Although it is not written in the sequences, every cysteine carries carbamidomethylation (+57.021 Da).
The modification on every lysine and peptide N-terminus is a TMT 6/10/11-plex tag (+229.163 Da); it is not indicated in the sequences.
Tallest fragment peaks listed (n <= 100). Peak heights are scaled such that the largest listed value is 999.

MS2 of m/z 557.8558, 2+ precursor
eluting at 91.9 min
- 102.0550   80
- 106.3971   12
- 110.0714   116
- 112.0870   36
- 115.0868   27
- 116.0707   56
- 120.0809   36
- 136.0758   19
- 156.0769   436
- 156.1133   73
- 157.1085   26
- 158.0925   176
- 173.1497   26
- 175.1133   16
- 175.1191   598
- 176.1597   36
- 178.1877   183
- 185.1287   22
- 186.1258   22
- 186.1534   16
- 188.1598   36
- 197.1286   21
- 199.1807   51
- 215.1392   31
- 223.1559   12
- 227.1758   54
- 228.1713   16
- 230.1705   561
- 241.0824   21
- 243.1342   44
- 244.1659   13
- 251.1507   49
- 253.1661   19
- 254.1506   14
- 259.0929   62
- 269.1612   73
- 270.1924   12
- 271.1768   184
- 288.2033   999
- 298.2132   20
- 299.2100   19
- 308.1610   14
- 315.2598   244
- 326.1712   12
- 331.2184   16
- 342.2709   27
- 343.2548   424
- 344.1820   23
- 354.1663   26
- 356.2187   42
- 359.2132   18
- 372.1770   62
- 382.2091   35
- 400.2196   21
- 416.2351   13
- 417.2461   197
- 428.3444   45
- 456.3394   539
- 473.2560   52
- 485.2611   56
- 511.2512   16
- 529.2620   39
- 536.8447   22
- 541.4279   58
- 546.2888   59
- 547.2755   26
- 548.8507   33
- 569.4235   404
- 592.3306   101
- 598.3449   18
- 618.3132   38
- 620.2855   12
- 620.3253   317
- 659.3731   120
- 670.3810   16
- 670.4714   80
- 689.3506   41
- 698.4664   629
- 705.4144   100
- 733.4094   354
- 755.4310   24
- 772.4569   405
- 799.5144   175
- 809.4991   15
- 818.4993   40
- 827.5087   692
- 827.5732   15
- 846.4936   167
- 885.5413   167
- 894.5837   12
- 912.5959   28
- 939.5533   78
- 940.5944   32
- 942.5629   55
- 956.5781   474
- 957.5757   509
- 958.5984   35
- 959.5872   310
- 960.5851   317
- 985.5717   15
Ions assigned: 175.1191 y1 | 288.2033 y2 | 417.2461 y3 | 546.2888 y4 | 659.3731 y5 | 772.4569 y6 | 343.2548 b1 | 456.3394 b2 | 569.4235 b3 | 698.4664 b4 | 827.5087 b5 | 940.5944 b6 | 157.1085 y1-H2O | 158.0925 y1-NH3 | 270.1924 y2-H2O | 271.1768 y2-NH3 | 400.2196 y3-NH3 | 529.2620 y4-NH3 | 755.4310 y6-NH3 | 809.4991 b5-H2O | 315.2598 a1 | 428.3444 a2 | 541.4279 a3 | 670.4714 a4 | 799.5144 a5 | 912.5959 a6 | 548.8507 precursor-H2O++ | 199.1807 LI-CO internal | 215.1392 IE-CO internal | 227.1758 LI internal | 241.0824 EE-H2O internal | 243.1342 IE internal | 259.0929 EE internal | 354.1663 IEE-H2O internal | 356.2187 LIE internal | 372.1770 IEE internal | 485.2611 LIEE internal | 102.0550 imm. E | 112.0870 imm. R-NH3 | 230.1705 cleaved tag
Likeliest peptide: ILIEELR (confidence 0.65); LILEELR (confidence 0.15); LLLEELR (confidence 0.15)

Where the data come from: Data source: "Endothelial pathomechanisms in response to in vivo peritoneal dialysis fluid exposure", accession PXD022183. Source species: Homo sapiens. The proteins were cleaved with trypsin. Note that the data were acquired on Q Exactive with HCD fragmentation.